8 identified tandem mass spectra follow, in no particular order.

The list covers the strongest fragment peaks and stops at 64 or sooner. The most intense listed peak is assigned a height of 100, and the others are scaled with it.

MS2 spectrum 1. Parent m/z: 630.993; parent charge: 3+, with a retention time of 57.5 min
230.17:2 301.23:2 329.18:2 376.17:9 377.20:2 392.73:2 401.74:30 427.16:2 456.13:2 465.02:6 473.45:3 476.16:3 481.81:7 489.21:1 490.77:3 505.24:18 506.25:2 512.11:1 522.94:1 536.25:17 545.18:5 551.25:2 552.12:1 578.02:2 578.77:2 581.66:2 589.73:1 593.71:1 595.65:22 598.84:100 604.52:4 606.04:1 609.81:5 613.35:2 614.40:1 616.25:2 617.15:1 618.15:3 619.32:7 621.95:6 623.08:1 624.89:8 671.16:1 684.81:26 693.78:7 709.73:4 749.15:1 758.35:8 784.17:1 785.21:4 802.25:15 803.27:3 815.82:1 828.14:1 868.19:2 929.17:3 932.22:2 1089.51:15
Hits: {"[TMT6plex]-NPASNDTC[Carbamidomethyl]PSLEK[TMT6plex]": "confident"}
Annotated peaks:
- y1, 376.17
- y1 13C, 377.20
- y5++, 401.74
- b7-H2O++, 456.13
- b7++, 465.02
- y6++, 481.81
- y2, 505.24
- y2 13C, 506.25
- b8-H2O++, 536.25
- b8++, 545.18
- b4, 598.84
- y3, 618.15
- prec-H2O+++, 624.89
- b11-H2O++, 684.81
- b11++, 693.78
- b12++, 758.35
- y5-NH3, 785.21
- y5, 802.25
- y5 13C, 803.27
- b7, 929.17
- b8, 1089.51

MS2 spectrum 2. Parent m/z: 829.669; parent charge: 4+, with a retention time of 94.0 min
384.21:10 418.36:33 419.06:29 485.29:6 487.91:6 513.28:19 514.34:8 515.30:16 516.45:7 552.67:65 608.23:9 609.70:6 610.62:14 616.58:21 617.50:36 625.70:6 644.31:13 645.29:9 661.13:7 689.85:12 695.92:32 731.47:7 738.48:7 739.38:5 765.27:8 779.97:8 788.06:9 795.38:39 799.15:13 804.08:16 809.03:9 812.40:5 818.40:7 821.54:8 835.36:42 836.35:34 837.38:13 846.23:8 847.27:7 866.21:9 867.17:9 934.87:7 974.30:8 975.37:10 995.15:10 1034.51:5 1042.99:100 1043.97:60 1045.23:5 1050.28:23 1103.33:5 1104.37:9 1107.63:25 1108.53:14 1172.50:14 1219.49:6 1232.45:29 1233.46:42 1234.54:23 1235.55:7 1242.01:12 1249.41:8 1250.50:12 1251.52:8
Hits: {"[TMT6plex]-SVVESDQEEPPGLEAAETPSAQPPQPLQR": "probable"}
Annotated peaks:
- y7++, 418.36
- y4, 513.28
- y4 13C, 514.34
- b3, 515.30
- b3 13C, 516.45
- y11++, 609.70
- b4, 644.31
- b5, 731.47
- y6, 738.48
- y7, 835.36
- b6, 846.23
- b7, 974.30
- y9, 1034.51
- y20++, 1042.99
- b8, 1103.33
- b9, 1232.45

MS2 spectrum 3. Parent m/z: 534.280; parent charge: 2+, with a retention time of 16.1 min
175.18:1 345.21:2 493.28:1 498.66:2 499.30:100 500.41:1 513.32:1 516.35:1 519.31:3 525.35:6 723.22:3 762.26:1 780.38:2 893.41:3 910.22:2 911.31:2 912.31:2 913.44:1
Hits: {"[TMT6plex]-DSSSSSLR": "probable"}
Annotated peaks:
- y1, 175.18
- b1, 345.21
- b3, 519.31
- prec-H2O++, 525.35
- b6, 780.38
- b7, 893.41

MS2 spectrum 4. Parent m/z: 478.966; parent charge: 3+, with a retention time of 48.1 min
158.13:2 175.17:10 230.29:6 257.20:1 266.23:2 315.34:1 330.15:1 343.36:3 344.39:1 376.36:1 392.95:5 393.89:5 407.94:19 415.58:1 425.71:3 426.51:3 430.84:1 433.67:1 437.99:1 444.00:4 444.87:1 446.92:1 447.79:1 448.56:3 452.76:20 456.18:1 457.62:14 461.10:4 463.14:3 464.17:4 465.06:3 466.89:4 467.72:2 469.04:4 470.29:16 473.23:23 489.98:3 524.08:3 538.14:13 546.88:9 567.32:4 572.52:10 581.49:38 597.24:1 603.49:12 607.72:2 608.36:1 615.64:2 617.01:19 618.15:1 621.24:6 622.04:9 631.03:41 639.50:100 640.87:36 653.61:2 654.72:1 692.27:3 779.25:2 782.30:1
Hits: {"[TMT6plex]-LNK[TMT6plex]PYSVR": "confident"}
Annotated peaks:
- y1, 175.17
- b1, 343.36
- b3++, 407.94
- prec-H2O+++, 473.23
- y6++, 489.98
- b5++ or y7-H2O++, 538.14
- y7++, 546.88
- b6-H2O++, 572.52
- b6++, 581.49
- y5, 621.24
- b7-H2O++, 622.04
- b7++, 631.03

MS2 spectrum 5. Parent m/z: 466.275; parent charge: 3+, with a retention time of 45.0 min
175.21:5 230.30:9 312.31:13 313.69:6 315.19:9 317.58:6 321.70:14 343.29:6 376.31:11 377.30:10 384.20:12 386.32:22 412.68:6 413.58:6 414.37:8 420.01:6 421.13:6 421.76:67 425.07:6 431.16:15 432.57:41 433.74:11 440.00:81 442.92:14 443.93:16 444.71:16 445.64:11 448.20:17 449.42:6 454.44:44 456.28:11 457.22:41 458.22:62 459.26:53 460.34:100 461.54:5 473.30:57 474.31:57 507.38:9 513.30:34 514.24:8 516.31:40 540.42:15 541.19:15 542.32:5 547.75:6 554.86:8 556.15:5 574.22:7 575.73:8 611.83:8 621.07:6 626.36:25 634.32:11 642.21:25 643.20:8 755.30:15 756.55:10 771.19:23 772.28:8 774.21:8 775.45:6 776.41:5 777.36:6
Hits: {"[TMT6plex]-AIVLETTQHR": "confident"}
Annotated peaks:
- y1, 175.21
- y5++, 321.70
- y6++ or a2, 386.32
- b2, 414.37
- y3, 440.00
- y7++, 442.92
- prec-H2O+++, 460.34
- b3, 513.30
- b3 13C, 514.24
- y4, 541.19
- y4 13C, 542.32
- b9++, 611.83
- b4, 626.36
- y5, 642.21
- y5 13C, 643.20
- b5, 755.30
- y6, 771.19
- y6 13C, 772.28

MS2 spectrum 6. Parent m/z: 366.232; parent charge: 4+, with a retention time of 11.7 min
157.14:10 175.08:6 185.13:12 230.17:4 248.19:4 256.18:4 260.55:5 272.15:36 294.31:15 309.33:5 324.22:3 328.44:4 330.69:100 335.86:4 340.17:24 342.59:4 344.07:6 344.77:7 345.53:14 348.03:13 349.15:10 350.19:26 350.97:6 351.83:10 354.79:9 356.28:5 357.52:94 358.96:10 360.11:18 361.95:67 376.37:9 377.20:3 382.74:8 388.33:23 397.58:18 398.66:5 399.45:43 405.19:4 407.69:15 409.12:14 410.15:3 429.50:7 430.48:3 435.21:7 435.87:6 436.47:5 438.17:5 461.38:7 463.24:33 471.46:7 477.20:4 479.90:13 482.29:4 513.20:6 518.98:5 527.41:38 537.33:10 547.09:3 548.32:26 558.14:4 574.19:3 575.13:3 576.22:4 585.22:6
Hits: {"[TMT6plex]-K[TMT6plex]PLQQHPR": "confident"}
Annotated peaks:
- y1-H2O, 157.14
- y1, 175.08
- y2, 272.15
- b1++, 294.31
- prec-H2O++++, 361.95
- b3++, 399.45
- y3, 409.12
- y3 13C, 410.15
- b4++, 463.24
- b5++, 527.41
- y4, 537.33

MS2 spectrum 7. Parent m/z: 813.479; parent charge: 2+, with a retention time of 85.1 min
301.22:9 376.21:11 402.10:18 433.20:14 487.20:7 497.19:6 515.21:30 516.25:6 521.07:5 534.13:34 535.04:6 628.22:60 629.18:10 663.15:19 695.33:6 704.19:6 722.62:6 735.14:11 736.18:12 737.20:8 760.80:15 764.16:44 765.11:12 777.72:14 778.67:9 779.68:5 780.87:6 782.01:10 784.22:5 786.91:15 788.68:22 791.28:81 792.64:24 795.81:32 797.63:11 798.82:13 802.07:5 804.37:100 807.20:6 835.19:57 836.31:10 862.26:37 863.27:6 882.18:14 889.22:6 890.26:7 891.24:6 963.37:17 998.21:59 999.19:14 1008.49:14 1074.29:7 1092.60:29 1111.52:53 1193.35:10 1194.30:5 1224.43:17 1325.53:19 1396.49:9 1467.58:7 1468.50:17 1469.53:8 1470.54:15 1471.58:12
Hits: {"[TMT6plex]-ATILYATETGK[TMT6plex]": "confident"}
Annotated peaks:
- b1, 301.22
- y1, 376.21
- b2, 402.10
- y2, 433.20
- a3, 487.20
- b3-H2O, 497.19
- b3, 515.21
- y3, 534.13
- y3 13C, 535.04
- b4, 628.22
- b4 13C, 629.18
- y4, 663.15
- y5, 764.16
- y5 13C, 765.11
- b5, 791.28
- prec-H2O++, 804.37
- y6, 835.19
- y6 13C, 836.31
- b6, 862.26
- b6 13C, 863.27
- b7, 963.37
- y7, 998.21
- y7 13C, 999.19
- b8-H2O, 1074.29
- b8, 1092.60
- y8, 1111.52
- b9, 1193.35
- b9 13C, 1194.30
- y9, 1224.43
- y10, 1325.53

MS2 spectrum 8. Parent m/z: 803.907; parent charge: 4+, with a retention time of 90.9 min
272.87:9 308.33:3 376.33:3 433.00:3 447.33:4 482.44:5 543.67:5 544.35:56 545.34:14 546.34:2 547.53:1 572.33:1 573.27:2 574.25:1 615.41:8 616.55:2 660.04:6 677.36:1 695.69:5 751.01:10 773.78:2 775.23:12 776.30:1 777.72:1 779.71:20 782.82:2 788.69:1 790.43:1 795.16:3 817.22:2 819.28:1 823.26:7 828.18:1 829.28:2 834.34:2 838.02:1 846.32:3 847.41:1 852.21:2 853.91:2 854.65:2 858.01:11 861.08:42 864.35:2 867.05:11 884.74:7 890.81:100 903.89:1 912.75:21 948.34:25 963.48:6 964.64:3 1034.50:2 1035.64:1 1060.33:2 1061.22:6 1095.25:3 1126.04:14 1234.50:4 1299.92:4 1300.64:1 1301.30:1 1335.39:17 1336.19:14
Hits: {"[TMT6plex]-TQYNQVPSEDFERAPQS[Phospho]PTLAPAK[TMT6plex]": "probable"}
Annotated peaks:
- y3++, 272.87
- y4++, 308.33
- y1, 376.33
- y2, 447.33
- y3, 544.35
- y3 13C, 545.34
- y4, 615.41
- y4 13C, 616.55
- y10++, 660.04
- y18+++, 751.01
- prec-H3PO4++++, 779.71
- b5-H2O, 846.32
- b5-H2O 13C, 847.41
- b5, 864.35
- b13++, 912.75
- b14++, 948.34
- b6, 963.48
- b6 13C, 964.64
- b17-H3PO4++, 1095.25
- y18++ or y19-H3PO4++, 1126.04
- b20++, 1299.92
- b21++, 1335.39

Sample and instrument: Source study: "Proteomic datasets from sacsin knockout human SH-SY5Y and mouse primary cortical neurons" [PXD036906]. The material is from Mus musculus. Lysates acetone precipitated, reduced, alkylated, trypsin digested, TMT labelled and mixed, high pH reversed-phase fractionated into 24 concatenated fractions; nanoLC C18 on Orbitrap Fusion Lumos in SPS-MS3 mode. The peptides come from proteins digested with trypsin. How were the ions fragmented? By CID. Fragment m/z values are accurate only to about 0.5.